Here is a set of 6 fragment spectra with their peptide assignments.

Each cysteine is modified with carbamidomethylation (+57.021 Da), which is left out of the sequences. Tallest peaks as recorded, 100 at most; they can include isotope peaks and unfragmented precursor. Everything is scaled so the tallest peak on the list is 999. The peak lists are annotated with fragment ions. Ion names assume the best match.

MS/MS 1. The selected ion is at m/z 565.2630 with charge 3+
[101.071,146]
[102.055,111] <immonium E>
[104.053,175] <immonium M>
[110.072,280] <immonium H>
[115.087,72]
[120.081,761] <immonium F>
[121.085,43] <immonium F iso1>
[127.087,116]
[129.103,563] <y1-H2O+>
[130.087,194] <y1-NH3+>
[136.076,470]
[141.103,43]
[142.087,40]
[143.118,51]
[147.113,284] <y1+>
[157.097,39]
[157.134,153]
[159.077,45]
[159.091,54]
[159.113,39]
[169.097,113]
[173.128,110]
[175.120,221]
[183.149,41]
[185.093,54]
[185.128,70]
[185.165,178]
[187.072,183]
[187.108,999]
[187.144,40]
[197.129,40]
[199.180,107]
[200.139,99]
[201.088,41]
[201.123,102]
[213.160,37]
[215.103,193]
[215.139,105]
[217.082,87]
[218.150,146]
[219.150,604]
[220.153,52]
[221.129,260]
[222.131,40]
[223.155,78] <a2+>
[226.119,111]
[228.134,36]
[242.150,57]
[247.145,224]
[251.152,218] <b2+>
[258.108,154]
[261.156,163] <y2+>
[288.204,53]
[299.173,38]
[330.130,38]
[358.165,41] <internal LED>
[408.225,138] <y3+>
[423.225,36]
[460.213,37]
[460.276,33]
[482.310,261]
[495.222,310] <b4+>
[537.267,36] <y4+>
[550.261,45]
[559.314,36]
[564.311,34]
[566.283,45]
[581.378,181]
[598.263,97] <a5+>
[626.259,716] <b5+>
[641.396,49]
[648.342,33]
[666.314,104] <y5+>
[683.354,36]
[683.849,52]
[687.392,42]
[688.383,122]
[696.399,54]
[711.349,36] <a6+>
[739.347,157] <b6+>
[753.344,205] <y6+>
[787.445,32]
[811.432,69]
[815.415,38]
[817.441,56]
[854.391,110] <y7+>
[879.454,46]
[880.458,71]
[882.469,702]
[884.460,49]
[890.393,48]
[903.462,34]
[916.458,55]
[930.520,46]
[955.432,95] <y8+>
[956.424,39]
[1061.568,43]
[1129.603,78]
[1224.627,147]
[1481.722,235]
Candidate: HLEDMITTSEEFNK (confidence 99%)
Cleavages seen: 11 of 13
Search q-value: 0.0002

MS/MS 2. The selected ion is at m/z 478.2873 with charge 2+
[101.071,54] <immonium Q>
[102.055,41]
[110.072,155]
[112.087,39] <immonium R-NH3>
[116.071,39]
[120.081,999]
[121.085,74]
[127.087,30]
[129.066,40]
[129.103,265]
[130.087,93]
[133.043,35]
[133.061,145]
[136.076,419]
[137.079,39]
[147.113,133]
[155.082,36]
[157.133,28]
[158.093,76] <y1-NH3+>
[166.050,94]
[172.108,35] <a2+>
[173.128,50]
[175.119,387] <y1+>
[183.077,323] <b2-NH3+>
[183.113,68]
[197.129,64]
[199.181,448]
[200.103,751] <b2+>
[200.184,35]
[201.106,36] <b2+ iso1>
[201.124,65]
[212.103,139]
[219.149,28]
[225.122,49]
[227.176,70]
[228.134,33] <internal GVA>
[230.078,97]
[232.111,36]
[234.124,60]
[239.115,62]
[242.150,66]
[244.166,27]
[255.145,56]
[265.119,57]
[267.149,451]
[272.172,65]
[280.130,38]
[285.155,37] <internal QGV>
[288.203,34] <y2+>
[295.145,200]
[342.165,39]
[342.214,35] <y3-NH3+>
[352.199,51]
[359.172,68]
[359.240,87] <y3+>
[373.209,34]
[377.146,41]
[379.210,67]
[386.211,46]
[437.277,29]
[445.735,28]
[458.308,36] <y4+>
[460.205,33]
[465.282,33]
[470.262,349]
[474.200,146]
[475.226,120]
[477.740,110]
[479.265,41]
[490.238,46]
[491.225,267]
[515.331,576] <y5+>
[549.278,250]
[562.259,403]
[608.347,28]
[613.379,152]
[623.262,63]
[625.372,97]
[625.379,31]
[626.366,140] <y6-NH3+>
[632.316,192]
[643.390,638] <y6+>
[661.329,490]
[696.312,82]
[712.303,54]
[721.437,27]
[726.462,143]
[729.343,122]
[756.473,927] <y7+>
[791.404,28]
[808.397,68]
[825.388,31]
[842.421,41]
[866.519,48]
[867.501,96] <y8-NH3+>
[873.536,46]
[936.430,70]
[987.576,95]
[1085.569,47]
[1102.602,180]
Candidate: AQIQGVALR (confidence 99%)
Cleavages seen: 7 of 8
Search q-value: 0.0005

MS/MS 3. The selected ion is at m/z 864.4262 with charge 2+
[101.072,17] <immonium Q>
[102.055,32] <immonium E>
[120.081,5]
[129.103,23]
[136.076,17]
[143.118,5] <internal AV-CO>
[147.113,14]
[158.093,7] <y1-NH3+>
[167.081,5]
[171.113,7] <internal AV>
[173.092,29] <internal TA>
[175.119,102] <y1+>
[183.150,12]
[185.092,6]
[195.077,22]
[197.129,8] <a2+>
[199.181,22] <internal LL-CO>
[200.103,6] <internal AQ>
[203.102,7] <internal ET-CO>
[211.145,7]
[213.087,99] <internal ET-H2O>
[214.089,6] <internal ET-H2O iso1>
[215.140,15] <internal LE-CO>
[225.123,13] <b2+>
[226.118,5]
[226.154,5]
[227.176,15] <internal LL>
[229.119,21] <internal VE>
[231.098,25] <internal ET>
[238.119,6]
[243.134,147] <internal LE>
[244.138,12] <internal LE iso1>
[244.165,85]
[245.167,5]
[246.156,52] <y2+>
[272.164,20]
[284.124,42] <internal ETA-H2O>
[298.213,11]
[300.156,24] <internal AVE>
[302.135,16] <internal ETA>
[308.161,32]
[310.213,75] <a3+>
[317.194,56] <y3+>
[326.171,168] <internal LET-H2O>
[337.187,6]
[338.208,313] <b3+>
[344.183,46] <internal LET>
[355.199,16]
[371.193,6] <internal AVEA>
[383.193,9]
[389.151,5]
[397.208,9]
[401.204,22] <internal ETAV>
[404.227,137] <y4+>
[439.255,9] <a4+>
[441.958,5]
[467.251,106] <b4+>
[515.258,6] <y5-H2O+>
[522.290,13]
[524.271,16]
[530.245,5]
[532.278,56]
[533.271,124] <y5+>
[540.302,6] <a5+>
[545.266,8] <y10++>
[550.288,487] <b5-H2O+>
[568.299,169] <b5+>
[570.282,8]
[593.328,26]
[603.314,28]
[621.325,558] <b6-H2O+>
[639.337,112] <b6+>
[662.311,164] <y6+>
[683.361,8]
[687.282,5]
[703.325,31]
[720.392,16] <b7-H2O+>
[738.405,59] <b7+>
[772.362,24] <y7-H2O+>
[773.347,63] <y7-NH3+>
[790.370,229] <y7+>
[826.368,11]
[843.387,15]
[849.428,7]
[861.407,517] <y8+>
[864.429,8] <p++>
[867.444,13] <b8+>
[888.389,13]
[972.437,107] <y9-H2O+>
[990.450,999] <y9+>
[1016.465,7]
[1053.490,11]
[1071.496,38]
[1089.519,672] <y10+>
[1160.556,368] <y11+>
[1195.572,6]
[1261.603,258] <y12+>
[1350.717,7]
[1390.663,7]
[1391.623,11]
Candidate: [Gln->pyro-Glu]-QLLETAVEAQEESAAR (confidence 99%)
Cleavages seen: 14 of 15
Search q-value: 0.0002

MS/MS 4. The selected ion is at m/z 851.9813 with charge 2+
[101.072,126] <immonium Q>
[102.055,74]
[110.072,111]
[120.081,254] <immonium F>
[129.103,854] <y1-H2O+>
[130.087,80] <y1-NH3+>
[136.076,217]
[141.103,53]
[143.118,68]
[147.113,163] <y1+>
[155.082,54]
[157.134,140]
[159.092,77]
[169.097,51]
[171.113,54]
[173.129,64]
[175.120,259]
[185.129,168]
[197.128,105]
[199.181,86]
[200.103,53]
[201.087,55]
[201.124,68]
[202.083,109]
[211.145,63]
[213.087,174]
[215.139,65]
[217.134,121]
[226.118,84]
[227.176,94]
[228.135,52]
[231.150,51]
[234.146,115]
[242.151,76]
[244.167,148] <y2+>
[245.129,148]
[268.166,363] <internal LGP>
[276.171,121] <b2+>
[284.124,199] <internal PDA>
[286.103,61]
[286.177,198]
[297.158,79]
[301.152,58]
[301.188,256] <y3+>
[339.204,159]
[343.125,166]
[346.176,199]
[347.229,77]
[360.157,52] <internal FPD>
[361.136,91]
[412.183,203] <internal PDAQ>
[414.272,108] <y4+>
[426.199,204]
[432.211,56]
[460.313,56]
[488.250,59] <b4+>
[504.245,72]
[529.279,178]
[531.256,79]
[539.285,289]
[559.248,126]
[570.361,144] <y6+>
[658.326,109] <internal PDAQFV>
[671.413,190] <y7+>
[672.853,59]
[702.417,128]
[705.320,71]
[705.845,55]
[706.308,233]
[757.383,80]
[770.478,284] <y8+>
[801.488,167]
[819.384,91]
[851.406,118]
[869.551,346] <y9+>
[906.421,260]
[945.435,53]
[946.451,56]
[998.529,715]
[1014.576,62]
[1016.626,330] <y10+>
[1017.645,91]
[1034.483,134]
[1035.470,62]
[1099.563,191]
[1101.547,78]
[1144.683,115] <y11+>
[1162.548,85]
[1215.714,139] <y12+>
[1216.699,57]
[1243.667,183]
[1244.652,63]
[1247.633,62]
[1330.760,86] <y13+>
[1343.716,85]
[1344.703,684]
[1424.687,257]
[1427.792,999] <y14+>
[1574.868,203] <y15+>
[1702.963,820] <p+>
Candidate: KFPDAQFVVTGVLGPK (confidence 99%)
Cleavages seen: 14 of 15
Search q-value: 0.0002

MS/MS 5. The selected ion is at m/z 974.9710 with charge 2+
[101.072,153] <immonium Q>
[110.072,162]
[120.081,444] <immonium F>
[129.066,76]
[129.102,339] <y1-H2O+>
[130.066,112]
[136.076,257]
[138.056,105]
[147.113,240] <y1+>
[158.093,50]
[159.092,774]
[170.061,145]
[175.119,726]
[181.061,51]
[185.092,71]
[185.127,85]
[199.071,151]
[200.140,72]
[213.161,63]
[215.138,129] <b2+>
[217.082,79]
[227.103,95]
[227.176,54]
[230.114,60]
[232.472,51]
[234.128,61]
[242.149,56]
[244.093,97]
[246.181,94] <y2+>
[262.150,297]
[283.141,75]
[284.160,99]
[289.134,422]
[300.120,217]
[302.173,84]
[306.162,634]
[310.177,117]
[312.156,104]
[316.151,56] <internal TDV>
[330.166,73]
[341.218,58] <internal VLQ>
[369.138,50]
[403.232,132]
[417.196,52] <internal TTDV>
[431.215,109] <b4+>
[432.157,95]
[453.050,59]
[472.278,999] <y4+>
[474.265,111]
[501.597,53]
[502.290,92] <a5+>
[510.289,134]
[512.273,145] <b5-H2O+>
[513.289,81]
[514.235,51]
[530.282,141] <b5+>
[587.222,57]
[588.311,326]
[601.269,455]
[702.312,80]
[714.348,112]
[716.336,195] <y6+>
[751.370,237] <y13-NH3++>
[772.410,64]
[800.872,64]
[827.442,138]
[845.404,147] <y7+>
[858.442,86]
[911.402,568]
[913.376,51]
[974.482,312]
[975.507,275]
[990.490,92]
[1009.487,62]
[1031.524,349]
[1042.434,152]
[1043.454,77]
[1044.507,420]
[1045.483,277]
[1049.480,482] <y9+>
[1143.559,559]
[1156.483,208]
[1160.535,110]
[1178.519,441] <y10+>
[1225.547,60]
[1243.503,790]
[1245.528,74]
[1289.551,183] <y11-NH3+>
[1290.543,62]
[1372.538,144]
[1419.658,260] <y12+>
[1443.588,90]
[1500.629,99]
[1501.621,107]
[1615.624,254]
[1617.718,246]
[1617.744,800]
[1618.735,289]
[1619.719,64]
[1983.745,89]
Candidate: LTTDVLQEGFEEDPEVK (confidence 95%)
Cleavages seen: 10 of 16
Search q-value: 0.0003

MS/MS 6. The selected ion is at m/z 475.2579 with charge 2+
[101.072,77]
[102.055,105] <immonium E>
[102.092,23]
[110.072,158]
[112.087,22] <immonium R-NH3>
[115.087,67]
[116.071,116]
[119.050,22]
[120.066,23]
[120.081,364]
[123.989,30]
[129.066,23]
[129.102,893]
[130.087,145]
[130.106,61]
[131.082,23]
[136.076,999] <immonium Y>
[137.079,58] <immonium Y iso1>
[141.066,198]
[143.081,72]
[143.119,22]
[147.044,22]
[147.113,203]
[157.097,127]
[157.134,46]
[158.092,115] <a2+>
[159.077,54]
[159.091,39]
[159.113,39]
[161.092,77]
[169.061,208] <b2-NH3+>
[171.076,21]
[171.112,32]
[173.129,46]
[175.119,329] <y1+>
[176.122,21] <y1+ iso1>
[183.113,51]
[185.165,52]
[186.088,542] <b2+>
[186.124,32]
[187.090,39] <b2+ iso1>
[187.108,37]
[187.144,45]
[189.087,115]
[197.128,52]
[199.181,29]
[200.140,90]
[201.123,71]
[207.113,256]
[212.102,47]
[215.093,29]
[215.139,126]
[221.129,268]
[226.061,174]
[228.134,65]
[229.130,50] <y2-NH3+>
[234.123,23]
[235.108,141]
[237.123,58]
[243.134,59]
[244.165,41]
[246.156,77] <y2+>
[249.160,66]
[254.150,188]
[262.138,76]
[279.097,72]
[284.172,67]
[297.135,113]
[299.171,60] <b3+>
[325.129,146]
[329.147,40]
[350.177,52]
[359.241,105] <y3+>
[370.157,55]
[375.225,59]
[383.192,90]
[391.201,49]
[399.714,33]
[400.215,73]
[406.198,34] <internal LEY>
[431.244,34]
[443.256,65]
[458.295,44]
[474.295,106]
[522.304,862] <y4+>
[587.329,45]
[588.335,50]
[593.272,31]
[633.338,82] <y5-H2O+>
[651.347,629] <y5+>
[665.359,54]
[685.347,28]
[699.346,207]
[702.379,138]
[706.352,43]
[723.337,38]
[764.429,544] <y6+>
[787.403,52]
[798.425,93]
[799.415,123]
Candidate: ANLEYLAR (confidence 99%)
Cleavages seen: 6 of 7
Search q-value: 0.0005

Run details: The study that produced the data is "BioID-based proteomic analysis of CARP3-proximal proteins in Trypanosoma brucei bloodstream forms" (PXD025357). This sample is of Trypanosoma brucei origin. Proteins were digested with trypsin. Source instrument: Q Exactive. Where isotope peaks gave a fragment's charge, it was converted to its singly charged m/z.